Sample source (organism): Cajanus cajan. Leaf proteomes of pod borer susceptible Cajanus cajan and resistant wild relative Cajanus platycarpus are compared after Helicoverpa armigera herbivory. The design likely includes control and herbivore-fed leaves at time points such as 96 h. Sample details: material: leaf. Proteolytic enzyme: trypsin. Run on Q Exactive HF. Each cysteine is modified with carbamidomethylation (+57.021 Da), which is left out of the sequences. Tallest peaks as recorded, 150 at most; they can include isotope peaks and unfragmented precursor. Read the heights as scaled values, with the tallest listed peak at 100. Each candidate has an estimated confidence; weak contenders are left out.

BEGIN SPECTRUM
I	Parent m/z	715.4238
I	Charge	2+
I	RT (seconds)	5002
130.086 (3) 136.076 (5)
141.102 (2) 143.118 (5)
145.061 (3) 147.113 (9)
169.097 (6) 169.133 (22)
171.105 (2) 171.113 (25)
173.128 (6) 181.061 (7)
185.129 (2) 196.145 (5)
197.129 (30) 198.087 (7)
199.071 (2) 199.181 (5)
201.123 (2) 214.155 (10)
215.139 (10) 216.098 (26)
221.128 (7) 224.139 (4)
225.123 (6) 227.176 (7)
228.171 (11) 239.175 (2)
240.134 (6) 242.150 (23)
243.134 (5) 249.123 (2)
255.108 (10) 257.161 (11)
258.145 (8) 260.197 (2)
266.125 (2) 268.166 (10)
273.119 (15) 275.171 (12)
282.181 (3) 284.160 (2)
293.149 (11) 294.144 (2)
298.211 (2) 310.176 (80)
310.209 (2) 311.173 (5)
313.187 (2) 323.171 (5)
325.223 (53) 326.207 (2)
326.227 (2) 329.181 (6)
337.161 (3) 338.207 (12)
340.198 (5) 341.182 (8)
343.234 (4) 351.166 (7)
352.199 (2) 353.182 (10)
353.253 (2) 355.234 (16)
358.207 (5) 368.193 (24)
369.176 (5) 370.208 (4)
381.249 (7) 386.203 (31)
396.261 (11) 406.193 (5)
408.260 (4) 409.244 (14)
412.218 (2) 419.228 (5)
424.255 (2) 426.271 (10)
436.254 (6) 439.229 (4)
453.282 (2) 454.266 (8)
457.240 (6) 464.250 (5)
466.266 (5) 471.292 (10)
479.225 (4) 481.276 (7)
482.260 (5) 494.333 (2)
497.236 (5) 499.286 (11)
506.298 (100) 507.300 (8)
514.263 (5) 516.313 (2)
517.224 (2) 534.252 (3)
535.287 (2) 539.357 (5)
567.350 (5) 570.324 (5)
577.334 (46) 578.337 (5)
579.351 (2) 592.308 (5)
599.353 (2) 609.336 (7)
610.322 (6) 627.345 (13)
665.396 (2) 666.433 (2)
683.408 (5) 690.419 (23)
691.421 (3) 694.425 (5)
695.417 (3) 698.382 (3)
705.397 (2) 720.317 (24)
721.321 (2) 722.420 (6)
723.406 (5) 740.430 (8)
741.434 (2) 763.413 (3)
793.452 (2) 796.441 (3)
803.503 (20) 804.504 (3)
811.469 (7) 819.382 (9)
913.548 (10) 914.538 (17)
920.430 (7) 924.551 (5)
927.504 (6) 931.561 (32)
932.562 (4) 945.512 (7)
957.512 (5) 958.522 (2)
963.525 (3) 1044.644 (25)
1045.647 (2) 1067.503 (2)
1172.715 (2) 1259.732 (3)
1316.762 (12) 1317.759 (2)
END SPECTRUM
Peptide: LGSQIQILAPVKY - almost certain
Mods: none; Formula: C67H112N16O18; Mass error: -0.7 ppm; Intensity explained: 71%; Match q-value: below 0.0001; Measured neutral mass: 1428.833 Da; Residues the ladder does not order: K12-Y13
Labelled peaks: 136.076: imm Y | 141.102: int(AP-CO) | 143.118: a2 | 145.061: int(GS) | 169.097: int(AP) | 169.133: int(PV-CO) | 171.113: b2 | 185.129: int(LA) | 197.129: int(PV) | 198.087: int(SQ-H2O) | 199.181: int(IL-CO) | 214.155: int(QI-CO) | 216.098: int(SQ) | 227.176: int(IL) | 228.171: int(VK) | 240.134: b3-H2O | 242.150: int(QI) | 255.108: int(GSQ-H2O) | 258.145: b3 | 268.166: int(APV) | 273.119: int(GSQ) | 282.181: int(LAP) | 293.149: y2-NH3 | 298.211: int(ILA) | 310.176: y2 | 311.173: int(SQI-H2O) | 325.223: int(PVK) | 326.227: int(PVK) isotope | 329.181: int(SQI) | 355.234: int(IQI) | 358.207: a4 | 368.193: b4-H2O | 369.176: b4-NH3 | 370.208: int(QIQ) | 381.249: int(LAPV) | 386.203: b4 | 396.261: int(APVK) | 409.244: y3 | 426.271: int(QILA) | 457.240: int(SQIQ) | 471.292: a5 | 481.276: b5-H2O | 482.260: b5-NH3 | 499.286: b5 | 506.298: y4 | 507.300: y4 isotope | 577.334: y5 | 578.337: y5 isotope | 599.353: a6 | 609.336: b6-H2O | 610.322: b6-NH3 | 627.345: b6 | 690.419: y6 | 691.421: y6 isotope | 722.420: b7-H2O | 723.406: b7-NH3 | 740.430: b7 | 741.434: b7 isotope | 803.503: y7 | 804.504: y7 isotope | 914.538: y8-NH3 | 924.551: b9 | 931.561: y8 | 932.562: y8 isotope | 1044.644: y9 | 1045.647: y9 isotope | 1259.732: y11 | 1316.762: y12 | 1317.759: y12 isotope